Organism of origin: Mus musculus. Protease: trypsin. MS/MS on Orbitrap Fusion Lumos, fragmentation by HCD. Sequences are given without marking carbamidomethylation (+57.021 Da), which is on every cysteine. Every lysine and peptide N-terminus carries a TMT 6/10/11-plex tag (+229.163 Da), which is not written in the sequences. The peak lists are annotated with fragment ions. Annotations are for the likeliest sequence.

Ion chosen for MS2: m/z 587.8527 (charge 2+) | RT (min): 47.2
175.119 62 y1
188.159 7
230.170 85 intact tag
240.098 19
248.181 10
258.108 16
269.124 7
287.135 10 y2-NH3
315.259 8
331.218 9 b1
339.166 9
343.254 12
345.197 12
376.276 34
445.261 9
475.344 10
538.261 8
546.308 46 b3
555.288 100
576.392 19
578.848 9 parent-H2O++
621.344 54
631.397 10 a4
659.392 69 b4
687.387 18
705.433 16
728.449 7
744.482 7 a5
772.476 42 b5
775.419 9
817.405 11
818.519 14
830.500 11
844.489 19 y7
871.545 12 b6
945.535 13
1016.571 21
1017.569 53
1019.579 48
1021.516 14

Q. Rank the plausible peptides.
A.
  TSQLIVER | 0.99

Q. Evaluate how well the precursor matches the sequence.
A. m/z (calc) = 587.8533; error = -1.0 ppm.